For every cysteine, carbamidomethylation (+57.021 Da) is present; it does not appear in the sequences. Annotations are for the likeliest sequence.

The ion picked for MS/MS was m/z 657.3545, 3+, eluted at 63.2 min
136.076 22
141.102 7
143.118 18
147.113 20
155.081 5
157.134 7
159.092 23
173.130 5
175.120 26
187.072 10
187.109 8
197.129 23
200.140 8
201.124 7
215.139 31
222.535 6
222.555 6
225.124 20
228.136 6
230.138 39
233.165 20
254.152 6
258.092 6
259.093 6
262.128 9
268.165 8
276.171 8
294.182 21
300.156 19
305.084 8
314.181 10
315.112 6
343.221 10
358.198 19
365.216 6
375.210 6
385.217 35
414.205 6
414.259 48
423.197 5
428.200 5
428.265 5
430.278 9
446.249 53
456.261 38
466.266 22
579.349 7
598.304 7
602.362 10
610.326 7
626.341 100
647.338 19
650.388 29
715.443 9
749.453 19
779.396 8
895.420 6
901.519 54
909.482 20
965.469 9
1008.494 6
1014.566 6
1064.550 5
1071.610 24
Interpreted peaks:
y1	147.113
y2	294.182
y3	365.216
y4	466.266
y5	579.349
y6	650.388
y7	749.453
y8	909.482
b5	647.338
y2-H2O	276.171
y4-NH3(2+)	225.124
y8-H2O(2+)	446.249
a2	233.165
GPC internal	315.112
Potential peptides: {"IFKEEIFGPCVAITAFK": 0.99}
Molecular formula: C94H144N20O24S; Calculated mass: 1969.0383 Da; Mass error: +1.7 ppm; Intensity explained: 26%; Bond coverage: 9 of 16; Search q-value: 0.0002; Species: Sordaria macrospora; Neutral mass: 1969.042 Da
Apparently also in the isolation window: HAVDIGTGSGLWAIDFADK (3+), giving b4 423.197, y7 779.396, b10 895.420, y8 965.469

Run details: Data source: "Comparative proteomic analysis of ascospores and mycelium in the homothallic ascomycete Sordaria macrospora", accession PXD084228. The sample originates from Sordaria macrospora. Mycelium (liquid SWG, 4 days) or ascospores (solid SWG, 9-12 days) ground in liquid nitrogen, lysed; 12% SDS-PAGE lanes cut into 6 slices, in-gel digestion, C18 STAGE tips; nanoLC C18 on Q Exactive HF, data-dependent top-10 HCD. Conditions of this sample: genotype: wild type; medium: SWG medium. Proteolysis was carried out with trypsin. The spectra come from Q Exactive HF, and fragmentation was by HCD.